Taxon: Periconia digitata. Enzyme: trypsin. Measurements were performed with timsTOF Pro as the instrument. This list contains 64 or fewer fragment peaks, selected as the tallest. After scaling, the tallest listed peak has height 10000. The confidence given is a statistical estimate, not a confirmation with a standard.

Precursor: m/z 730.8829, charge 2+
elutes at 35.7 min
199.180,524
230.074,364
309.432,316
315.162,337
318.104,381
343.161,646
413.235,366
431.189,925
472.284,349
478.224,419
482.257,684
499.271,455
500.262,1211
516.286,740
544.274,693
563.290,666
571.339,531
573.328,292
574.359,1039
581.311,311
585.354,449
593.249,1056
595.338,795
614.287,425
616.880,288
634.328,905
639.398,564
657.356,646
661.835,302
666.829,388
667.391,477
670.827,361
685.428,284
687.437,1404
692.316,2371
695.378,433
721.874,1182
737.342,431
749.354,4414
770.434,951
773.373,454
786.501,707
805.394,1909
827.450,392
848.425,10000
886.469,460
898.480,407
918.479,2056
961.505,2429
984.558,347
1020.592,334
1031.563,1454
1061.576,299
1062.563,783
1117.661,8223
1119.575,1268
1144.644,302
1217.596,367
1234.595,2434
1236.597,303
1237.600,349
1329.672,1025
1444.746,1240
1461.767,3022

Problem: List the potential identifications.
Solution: LLDGTIVDASMLGR
Probability correct: 99%
Other contenders: none in contention

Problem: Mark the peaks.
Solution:
563.290,y5
634.328,y6
749.354,y7
848.425,y8
961.505,y9
1062.563,y10
1119.575,y11
1234.595,y12
500.262,b5
827.450,b8
898.480,b9
1329.672,y13-H2O
482.257,b5-H2O
595.338,b6-H2O
199.180,a2
721.874,p-H2O(2+)

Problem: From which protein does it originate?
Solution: holo-[acyl-carrier-protein] synthase (PDIGIT_LOCUS14328, A0A9W4XUI1), residues 183 to 196.

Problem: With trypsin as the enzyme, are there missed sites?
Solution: No site was missed.